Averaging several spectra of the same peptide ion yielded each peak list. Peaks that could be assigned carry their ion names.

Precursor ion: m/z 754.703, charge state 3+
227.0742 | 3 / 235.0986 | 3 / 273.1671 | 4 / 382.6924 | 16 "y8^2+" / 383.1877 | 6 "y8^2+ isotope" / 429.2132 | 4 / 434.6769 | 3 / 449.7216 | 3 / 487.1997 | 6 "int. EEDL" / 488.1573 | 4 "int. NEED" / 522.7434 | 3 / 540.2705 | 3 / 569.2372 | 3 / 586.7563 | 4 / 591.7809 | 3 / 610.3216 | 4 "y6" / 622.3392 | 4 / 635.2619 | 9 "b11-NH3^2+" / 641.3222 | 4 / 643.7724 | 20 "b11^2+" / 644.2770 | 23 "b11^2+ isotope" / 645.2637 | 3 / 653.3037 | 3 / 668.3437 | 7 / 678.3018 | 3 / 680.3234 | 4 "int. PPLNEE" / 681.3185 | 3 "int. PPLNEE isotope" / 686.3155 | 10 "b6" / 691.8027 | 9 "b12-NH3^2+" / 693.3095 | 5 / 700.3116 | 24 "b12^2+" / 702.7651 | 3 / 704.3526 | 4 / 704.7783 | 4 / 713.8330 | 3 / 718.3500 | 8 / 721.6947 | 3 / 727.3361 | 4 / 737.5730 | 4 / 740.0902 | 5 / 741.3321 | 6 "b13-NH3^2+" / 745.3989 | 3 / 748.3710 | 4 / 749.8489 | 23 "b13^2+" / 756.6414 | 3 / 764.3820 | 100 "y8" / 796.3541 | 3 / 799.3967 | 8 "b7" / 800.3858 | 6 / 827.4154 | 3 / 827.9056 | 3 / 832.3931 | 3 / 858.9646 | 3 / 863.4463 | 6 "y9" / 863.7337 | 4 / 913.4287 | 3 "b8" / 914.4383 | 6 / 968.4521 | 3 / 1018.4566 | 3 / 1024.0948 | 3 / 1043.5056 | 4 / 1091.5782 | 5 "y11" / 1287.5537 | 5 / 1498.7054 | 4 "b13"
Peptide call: KSEM(+15.99)PPLNEEDLVPGASFTGK
Chance of being right: 0.90
Calculated mass: 2261.0886 Da | Explained intensity: 65% | Backbone bonds with an ion: 8 of 20 | Residues whose order the peaks leave open: K1-P6, P14-G15, A16-K21

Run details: Taxonomy: Zea mays. Ion dissociation was performed by CID.